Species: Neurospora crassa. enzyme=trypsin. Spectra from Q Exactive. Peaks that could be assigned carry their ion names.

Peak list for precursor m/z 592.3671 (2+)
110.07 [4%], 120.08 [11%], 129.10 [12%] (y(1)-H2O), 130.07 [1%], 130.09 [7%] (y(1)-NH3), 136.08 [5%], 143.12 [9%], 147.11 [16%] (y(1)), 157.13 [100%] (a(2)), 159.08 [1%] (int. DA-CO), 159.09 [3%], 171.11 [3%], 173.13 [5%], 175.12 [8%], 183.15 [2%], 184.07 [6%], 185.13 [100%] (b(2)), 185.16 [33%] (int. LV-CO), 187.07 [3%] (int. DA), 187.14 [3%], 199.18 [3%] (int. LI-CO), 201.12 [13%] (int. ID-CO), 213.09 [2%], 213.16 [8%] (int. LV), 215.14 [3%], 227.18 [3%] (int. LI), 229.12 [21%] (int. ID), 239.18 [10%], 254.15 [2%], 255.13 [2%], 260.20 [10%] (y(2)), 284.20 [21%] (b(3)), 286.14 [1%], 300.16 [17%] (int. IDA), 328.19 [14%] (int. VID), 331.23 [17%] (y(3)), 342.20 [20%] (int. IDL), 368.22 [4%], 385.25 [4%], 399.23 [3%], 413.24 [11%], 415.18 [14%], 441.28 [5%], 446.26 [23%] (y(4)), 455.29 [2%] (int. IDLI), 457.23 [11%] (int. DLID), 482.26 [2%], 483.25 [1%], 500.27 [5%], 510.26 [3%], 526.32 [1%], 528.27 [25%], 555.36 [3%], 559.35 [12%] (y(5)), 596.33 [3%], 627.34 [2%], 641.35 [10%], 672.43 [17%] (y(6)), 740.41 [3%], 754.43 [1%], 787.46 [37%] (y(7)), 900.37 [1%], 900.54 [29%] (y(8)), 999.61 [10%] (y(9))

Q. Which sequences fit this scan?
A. ALVIDLIDALK
Reliability: almost certain

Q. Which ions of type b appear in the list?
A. b2 and b3.

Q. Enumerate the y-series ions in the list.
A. y1, y2, y3, y4, y5, y6, y7, y8 and y9.